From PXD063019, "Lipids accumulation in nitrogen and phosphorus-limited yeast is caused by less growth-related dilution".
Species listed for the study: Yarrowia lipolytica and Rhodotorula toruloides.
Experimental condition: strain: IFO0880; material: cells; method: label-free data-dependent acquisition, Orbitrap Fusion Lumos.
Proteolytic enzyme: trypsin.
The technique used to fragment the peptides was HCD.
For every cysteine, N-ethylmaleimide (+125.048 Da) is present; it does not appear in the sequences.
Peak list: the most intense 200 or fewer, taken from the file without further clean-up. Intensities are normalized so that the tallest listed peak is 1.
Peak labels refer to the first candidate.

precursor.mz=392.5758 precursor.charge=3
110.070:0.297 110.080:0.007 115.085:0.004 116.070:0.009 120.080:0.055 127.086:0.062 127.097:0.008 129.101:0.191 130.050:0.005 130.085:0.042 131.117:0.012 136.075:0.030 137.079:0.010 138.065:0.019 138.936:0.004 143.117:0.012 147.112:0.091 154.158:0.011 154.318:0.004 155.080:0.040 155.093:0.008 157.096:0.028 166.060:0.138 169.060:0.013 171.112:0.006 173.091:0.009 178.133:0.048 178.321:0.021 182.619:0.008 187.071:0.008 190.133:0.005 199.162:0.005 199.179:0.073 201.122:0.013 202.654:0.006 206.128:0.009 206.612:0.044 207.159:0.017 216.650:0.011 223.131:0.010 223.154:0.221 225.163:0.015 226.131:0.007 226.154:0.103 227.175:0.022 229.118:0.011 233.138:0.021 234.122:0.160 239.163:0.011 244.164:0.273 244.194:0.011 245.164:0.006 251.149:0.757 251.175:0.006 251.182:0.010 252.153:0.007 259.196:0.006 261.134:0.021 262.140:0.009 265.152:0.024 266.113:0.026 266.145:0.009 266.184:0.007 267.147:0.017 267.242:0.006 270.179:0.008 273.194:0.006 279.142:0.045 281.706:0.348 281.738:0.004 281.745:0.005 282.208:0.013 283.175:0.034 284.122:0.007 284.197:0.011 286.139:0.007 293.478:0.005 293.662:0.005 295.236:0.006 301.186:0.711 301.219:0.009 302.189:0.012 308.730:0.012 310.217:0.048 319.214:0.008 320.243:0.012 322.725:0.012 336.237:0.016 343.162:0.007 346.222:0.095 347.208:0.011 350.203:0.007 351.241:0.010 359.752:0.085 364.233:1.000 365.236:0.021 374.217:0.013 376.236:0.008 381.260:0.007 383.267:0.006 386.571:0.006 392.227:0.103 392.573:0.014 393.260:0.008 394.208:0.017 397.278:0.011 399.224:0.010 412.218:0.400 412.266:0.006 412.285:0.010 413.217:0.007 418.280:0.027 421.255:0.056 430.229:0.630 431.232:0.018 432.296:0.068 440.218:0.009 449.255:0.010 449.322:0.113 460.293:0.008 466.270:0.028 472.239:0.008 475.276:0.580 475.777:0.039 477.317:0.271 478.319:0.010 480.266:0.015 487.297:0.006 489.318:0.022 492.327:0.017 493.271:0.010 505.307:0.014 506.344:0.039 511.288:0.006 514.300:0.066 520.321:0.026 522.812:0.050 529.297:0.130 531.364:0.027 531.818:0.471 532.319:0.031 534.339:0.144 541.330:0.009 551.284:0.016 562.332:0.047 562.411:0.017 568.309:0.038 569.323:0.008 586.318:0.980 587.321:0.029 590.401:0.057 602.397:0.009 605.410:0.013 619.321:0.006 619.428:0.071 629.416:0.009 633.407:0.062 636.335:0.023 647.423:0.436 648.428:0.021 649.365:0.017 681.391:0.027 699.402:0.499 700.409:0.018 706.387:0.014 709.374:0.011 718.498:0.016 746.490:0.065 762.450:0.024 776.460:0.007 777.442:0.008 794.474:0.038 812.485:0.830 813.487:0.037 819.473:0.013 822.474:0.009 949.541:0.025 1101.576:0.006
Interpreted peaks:
  147.112 y1 +K
  244.164 y2 +P
  301.186 y3 +G
  430.229 y4 +E
  529.297 y5 +V
  265.152 y5^2
  586.318 y6 +G
  293.662 y6^2
  699.402 y7 +L
  350.203 y7^2
  812.485 y8 +L
  949.541 y9 +H
  475.276 y9^2
  531.818 y10^2 +L
  227.175 b2 +IL
  364.233 b3 +H
  182.619 b3^2
  477.317 b4 +L
  239.163 b4^2
  590.401 b5 +L
  647.423 b6 +G
  746.490 b7 +V
  129.101 y1-18
  130.085 y1-17
  226.154 y2-18
  283.175 y3-18
  412.218 y4-18
  206.612 y4-18^2
  511.288 y5-18
  568.309 y6-18
  681.391 y7-18
  794.474 y8-18
  466.270 y9-18^2
  522.812 y10-18^2
  346.222 b3-18
  629.416 b6-18
  199.179 a2
  336.237 a3
  449.322 a4
  619.428 a6
  718.498 a7
  386.571 precursor-18^3
  392.573 precursor^3
  127.086 int(GP-28)
  143.117 int(LG-28)
  155.080 int(GP)
  157.096 int(GV)
  169.060 int(EG-18)
  171.112 int(LG)
  187.071 int(EG)
  201.122 int(VE-28)
  223.154 int(LH-28)
  229.118 int(VE)
  251.149 int(LH)
  266.113 int(EGP-18)
  270.179 int(LGV)
  284.122 int(EGP)
  284.197 int(LLG)
  286.139 int(GVE)
  343.162 int(GVEG)
  383.267 int(LLGV)
  399.224 int(LGVE)
  421.255 int(HLLG)
  110.070 immonium H
  252.153 int(LH) M+1
  302.189 y3 M+1
  365.236 b3 M+1
  413.217 y4-18 M+1
  431.232 y4 M+1
  475.777 y9^2 M+1
  478.319 b4 M+1
  532.319 y10^2 M+1
  587.321 y6 M+1
  648.428 b6 M+1
  700.409 y7 M+1
  813.487 y8 M+1
Best hit: ILHLLGVEGPK
Confidence in the match: high, 99%
Monoisotopic mass: 1174.7074 Da
Precursor mass error: -1.5 ppm
Explained intensity: 81%
Bond coverage: 10 of 10
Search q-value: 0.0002
Neutral mass: 1174.706 Da
Order taken from the database: none